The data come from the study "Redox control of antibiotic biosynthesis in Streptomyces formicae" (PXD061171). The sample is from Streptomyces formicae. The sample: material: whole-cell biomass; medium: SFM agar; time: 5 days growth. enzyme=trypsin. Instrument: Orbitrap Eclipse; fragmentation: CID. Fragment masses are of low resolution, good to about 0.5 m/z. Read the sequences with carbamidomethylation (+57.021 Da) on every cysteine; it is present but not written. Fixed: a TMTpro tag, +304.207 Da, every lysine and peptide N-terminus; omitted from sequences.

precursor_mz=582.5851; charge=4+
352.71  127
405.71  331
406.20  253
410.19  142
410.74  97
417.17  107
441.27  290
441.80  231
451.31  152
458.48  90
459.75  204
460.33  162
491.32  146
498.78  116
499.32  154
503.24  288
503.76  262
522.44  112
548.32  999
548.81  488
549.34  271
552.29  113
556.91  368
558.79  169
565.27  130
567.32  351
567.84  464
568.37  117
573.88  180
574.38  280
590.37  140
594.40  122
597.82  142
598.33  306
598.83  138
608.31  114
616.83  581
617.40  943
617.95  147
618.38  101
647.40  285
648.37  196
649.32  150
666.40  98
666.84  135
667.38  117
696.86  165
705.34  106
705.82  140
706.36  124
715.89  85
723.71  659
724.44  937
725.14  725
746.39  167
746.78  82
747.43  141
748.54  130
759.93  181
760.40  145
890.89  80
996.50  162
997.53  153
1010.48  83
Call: SVVGYADVVQSVDRPK, almost certain
Molecular formula: C91[13C]14H173N23[15N]4O31
Calculated monoisotopic mass: 2326.3142 Da
Error: -1.2 ppm
Explained intensity: 26%
Protein match: Pyridoxal phosphate homeostasis protein (KY5_2060c, A0A291Q6A5)
Residues: 93-108
Precursor neutral mass: 2326.311 Da
Peak assignments:
352.71  127 = n/a
405.71  331 = n/a
406.20  253 = n/a
410.19  142 = n/a
410.74  97 = n/a
417.17  107 = n/a
441.27  290 = n/a
441.80  231 = n/a
451.31  152 = y1
458.48  90 = n/a
459.75  204 = n/a
460.33  162 = n/a
491.32  146 = b2
498.78  116 = n/a
499.32  154 = n/a
503.24  288 = n/a
503.76  262 = n/a
522.44  112 = n/a
548.32  999 = y2 or b8 2+
548.81  488 = n/a
549.34  271 = n/a
552.29  113 = n/a
556.91  368 = n/a
558.79  169 = n/a
565.27  130 = n/a
567.32  351 = y7 2+
567.84  464 = n/a
568.37  117 = n/a
573.88  180 = n/a
574.38  280 = n/a
590.37  140 = b3
594.40  122 = n/a
597.82  142 = n/a
598.33  306 = b9 2+
598.83  138 = n/a
608.31  114 = n/a
616.83  581 = y8 2+
617.40  943 = n/a
617.95  147 = n/a
618.38  101 = n/a
647.40  285 = b4
648.37  196 = n/a
649.32  150 = n/a
666.40  98 = y9 2+
666.84  135 = n/a
667.38  117 = n/a
696.86  165 = n/a
705.34  106 = b11 2+
705.82  140 = n/a
706.36  124 = n/a
715.89  85 = n/a
723.71  659 = y10 2+
724.44  937 = n/a
725.14  725 = n/a
746.39  167 = n/a
746.78  82 = n/a
747.43  141 = n/a
748.54  130 = n/a
759.93  181 = n/a
760.40  145 = n/a
890.89  80 = n/a
996.50  162 = b7
997.53  153 = n/a
1010.48  83 = n/a